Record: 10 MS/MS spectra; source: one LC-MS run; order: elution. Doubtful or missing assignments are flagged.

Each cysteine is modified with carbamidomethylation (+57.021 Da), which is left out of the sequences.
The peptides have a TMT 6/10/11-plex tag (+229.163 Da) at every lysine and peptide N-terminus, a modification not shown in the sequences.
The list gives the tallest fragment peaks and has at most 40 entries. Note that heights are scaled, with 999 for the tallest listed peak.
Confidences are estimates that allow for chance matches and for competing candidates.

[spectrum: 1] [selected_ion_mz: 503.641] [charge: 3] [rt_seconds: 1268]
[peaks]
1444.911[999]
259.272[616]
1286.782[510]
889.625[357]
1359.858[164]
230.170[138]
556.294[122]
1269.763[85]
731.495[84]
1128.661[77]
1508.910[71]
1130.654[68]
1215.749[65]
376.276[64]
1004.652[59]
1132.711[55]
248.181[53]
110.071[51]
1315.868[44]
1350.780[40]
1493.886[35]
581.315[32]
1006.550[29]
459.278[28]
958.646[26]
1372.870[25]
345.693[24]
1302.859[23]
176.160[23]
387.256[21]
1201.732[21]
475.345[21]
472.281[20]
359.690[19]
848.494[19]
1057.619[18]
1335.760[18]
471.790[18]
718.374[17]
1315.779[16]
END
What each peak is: y1 +K (376.276), y2 +V (475.345), y4 +GK (889.625), y5 +N[+0.9840] (1004.652), y6 +Q (1132.711), b3-CH4SO (556.294), p (1508.910), intact tag (230.170)
Best match: M[+15.9949]QN[+0.9840]GKVK (fairly high)

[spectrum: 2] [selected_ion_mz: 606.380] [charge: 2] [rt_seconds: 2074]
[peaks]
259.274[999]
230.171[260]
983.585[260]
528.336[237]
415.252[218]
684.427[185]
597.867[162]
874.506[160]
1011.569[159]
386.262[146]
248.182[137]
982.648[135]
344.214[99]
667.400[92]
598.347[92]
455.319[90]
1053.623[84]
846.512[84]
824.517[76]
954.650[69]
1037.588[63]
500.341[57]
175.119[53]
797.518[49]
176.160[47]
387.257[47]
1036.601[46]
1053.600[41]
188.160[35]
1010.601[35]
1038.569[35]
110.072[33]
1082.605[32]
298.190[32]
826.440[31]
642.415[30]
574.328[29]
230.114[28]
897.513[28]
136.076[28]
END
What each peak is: y2 +PN (230.114), y4 +PK (684.427), y5 +L (797.518), b1 +N (344.214), b2 +A (415.252), b3 +L (528.336), b5 +PK (982.648), y4-NH3 (667.400), a2 (387.257), a3 (500.341), a5 (954.650), p-NH3(2+) (597.867), intact tag (230.171)
Best match: NALPKPN (fairly high)

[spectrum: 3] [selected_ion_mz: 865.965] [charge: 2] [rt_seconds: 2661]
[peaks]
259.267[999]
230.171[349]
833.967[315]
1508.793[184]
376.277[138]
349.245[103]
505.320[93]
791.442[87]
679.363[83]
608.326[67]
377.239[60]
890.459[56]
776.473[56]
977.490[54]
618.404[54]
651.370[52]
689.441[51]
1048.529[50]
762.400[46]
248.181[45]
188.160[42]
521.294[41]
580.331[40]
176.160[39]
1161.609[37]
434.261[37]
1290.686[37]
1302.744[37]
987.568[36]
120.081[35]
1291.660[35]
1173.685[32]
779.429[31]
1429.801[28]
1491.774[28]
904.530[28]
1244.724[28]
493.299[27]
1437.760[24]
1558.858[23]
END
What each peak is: y1 +K (376.277), y2 +E (505.320), y3 +I (618.404), y4 +A (689.441), y5 +S (776.473), y6 +Q (904.530), b1 +F (377.239), b2 +G (434.261), b3 +S (521.294), b4 +S (608.326), b5 +A (679.363), y7-CH4SO (987.568), b6-CH4SO (762.400), b7-CH4SO (890.459), b8-CH4SO (977.490), b9-CH4SO (1048.529), b10-CH4SO (1161.609), a1 (349.245), a3 (493.299), a4 (580.331), a5 (651.370), imm(F) (120.081), intact tag (230.171)
Best match: FGSSAM[+15.9949]QSAIEK at M+1 (high)

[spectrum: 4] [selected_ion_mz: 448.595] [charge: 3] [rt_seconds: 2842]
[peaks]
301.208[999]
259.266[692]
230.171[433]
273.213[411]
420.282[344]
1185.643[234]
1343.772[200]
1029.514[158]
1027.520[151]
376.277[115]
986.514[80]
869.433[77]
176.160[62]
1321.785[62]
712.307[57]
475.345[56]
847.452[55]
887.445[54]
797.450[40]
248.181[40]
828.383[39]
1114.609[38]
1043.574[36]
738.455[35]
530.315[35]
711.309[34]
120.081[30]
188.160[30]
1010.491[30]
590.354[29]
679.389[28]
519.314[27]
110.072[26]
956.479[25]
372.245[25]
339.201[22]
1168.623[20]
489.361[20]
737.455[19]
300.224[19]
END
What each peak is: y1 +K (376.277), y2 +V (475.345), y8 (1043.574), b1 +A (301.208), b2 +A (372.245), b3 +F (519.314), b4 +A (590.354), b7 +AAD[+21.9819] (869.433), a1 (273.213), p (1343.772), imm(F) (120.081), intact tag (230.171)
Best match: AAFAAADVK with a sodium ion in place of a proton (+21.982 Da) (unlocalised) (fairly high)

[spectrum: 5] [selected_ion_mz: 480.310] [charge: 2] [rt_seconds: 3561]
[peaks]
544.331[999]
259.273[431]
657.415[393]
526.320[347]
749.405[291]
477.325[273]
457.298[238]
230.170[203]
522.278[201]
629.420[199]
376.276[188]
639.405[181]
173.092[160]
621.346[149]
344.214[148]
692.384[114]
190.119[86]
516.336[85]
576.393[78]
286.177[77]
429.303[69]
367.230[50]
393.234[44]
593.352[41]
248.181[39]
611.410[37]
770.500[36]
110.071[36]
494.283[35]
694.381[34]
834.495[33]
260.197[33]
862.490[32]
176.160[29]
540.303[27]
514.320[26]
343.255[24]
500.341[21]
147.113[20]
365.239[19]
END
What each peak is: -
Best match: not identified

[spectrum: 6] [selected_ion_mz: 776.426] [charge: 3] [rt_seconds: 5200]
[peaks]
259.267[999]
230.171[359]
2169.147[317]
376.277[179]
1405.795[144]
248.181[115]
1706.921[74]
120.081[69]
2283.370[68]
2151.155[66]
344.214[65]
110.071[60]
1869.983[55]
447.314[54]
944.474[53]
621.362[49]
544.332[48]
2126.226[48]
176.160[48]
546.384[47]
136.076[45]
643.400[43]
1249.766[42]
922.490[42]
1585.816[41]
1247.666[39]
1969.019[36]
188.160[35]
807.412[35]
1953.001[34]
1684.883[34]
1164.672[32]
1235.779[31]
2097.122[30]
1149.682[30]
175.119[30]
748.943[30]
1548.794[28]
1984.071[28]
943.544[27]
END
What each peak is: y1 +K (376.277), y3 +MN (621.362), y6 +VSD (922.490), y13 (1585.816), y14 +V (1684.883), y17 +LSV (1984.071), b1 +N (344.214), b3 +LS (544.332), b4 +V (643.400), b8 (943.544), b12 (1405.795), b15 +VSD (1706.921), intact tag (230.171)
Best match: NLSVVSGGIVIDVSDMNK and a sodium ion in place of a proton (+21.982 Da), position not fixed by the fragments (low)

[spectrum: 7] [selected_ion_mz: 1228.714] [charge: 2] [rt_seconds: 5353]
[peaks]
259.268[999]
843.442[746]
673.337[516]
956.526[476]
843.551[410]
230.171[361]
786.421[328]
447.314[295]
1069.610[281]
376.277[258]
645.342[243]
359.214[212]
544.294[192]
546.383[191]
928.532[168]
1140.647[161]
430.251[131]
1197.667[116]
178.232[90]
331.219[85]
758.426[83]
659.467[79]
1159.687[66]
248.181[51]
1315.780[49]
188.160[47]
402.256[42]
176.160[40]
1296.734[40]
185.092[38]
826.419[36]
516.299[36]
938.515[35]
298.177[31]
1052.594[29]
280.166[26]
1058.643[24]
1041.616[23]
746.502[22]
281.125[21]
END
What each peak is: y1 +K (376.277), y2 +A (447.314), y3 +V (546.383), y4 +L (659.467), y5 +S (746.502), y6 +P (843.551), y8 +TN (1058.643), y9 +T (1159.687), y11 +GV (1315.780), b1 +E (359.214), b2 +A (430.251), b3 +N (544.294), b4 +E (673.337), b5 +L (786.421), b6 +G (843.442), b7 +I (956.526), b8 +L (1069.610), b9 +A (1140.647), b10 +G (1197.667), b11 +V (1296.734), y8-NH3 (1041.616), b6-NH3 (826.419), b7-H2O (938.515), b8-NH3 (1052.594), a1 (331.219), a2 (402.256), a3 (516.299), a4 (645.342), a5 (758.426), a7 (928.532), int. PS (185.092), int. PSL-H2O (280.166), int. PSL (298.177), intact tag (230.171)
Best match: EANELGILAGVTTNPSLVAK at M+1 (high)

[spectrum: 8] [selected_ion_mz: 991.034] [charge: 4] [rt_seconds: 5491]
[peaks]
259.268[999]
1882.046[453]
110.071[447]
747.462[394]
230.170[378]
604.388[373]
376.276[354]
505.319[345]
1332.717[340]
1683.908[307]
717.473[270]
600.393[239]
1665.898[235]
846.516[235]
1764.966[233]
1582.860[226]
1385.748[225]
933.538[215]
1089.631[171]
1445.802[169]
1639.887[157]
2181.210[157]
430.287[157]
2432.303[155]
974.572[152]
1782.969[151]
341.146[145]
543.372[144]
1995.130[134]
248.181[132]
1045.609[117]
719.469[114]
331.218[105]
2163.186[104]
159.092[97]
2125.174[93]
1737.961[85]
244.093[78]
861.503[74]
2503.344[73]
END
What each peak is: y1 +K (376.276), y2 +E (505.319), y3 +V (604.388), y4 +I (717.473), y5 +E (846.516), y6 +Q (974.572), y7 +A (1045.609), y10 +PDQ (1385.748), b1 +T (331.218), b2 +V (430.287), b3 +L (543.372), b4 +G (600.393), b5 +F (747.462), b6 +W (933.538), b8 +GV (1089.631), b10 +QD (1332.717), b11 +L (1445.802), b12 +H (1582.860), b13 +T (1683.908), b14 +V (1782.969), b15 +V (1882.046), b16 +I (1995.130), b18 +EG (2181.210), b20 +HN (2432.303), b21 +A (2503.344), b13-H2O (1665.898), b14-H2O (1764.966), b18-H2O (2163.186), a5 (719.469), int. QD (244.093), int. PDQ (341.146), imm(H) (110.071), imm(W) (159.092), intact tag (230.170)
Best match: TVLGFWGVQDLHTVVIEGHNAAPDQAQEIVEK at M+2 (high)

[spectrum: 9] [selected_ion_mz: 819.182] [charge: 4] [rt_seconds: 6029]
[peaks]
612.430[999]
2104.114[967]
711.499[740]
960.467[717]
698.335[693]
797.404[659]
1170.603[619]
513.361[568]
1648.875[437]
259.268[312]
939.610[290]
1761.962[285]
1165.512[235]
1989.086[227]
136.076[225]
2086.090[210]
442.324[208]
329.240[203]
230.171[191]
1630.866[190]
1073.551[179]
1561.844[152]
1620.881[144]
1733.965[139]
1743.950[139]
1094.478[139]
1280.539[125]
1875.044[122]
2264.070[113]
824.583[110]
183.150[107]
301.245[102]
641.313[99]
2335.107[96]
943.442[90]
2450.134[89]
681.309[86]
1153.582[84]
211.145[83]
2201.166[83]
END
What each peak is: y5 (641.313), y6 +G (698.335), y7 +V (797.404), y8 +Y (960.467), y9 +L (1073.551), y10 +P (1170.603), y20 (2264.070), y21 +A (2335.107), y22 +D (2450.134), b1 +V (329.240), b2 +L (442.324), b3 +A (513.361), b4 +V (612.430), b5 +V (711.499), b6 +L (824.583), b7 +D (939.610), b13 (1561.844), b14 +S (1648.875), b15 +L (1761.962), b16 +L (1875.044), b17 +N (1989.086), b18 +D (2104.114), b19 +P (2201.166), y6-NH3 (681.309), y8-NH3 (943.442), y10-NH3 (1153.582), b14-H2O (1630.866), b15-H2O (1743.950), b18-H2O (2086.090), a1 (301.245), a14 (1620.881), a15 (1733.965), int. PL-CO (183.150), int. PL (211.145), imm(Y) (136.076), intact tag (230.171)
Best match: VLAVVLDAGTNQESLLNDPLYVGNQHSR and a sodium ion in place of a proton (+21.982 Da), position not fixed by the fragments (fairly high)

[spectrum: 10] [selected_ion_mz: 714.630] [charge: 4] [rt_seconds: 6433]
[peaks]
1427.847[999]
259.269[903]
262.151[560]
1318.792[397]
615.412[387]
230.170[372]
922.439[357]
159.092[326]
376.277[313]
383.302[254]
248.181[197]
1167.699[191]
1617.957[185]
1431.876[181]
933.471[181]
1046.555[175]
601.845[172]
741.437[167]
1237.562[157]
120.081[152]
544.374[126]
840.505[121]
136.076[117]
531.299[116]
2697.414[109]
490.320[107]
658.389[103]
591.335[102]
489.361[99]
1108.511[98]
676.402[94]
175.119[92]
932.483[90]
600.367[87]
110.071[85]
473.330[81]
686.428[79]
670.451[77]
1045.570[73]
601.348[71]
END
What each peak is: y1 +K (376.277), y2 +N (490.320), y3 +W (676.402), y7 (1318.792), y8 +I (1431.876), y9 +W (1617.957), b3 +DFV (591.335), b6 +SED (922.439), b7 +W (1108.511), b8 +E (1237.562), y3-H2O (658.389), imm(F) (120.081), imm(W) (159.092), intact tag (230.170)
Best match: DFVSEDWEWIGKDLWNK at M+1 (high)

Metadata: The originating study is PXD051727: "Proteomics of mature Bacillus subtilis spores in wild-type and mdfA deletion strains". The sample was sourced from Bacillus subtilis PY79. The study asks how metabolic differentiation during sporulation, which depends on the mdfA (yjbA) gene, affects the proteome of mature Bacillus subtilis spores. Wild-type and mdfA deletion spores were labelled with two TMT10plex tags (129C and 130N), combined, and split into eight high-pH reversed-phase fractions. Recorded for this sample: strain: PY79; material: mature spores; extract: high pH reversed-phase peptide fraction; fraction: 5. Digestion was done with trypsin. Run on Orbitrap Fusion.